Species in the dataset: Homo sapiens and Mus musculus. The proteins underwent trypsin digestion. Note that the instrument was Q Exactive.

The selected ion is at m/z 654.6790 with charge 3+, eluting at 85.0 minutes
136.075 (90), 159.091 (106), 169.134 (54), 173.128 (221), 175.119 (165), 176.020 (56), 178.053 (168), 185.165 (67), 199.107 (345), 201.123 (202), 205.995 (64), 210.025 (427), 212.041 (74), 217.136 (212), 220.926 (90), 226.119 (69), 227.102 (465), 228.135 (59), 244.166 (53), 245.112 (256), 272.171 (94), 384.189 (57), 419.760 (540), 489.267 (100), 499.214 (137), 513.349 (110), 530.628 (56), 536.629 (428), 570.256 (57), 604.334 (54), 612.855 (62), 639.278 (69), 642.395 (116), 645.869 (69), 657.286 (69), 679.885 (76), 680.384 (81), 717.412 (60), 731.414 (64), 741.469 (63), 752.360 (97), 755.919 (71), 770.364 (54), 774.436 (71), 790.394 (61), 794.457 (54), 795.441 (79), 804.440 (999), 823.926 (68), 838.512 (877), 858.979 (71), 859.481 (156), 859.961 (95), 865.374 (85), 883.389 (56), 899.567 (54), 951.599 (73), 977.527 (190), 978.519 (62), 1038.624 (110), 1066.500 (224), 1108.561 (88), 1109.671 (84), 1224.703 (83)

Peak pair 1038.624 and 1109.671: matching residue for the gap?
The match is alanine (A): gap 71.047, residue mass 71.037.

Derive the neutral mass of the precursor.
1961.015 Da, where the mass equals 3 times (m/z − 1.00728).

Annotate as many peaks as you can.
175.119 = y1, 226.119 = b3, 272.171 = y2, 384.189 = internal PGTQ, 419.760 = y7++, 499.214 = internal PGTQD, 513.349 = y4, 570.256 = internal PGTQDA, 604.334 = y11-NH3++, 612.855 = y11++, 642.395 = y5, 741.469 = y6, 755.919 = y14++, 795.441 = y15-H2O++, 804.440 = y15++, 838.512 = y7, 859.961 = y16-H2O++, 951.599 = y8, 1038.624 = y9, 1109.671 = y10, 1224.703 = y11

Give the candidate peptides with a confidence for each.
GAPEPGTQDASIPVEKLPR
Confidence: 0.99

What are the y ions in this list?
y1, y2, y4, y5, y6, y7, y8, y9, y10, y11, y14 and y15.

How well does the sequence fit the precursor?
Theoretical m/z = 654.6812, thus error = -3.4 ppm.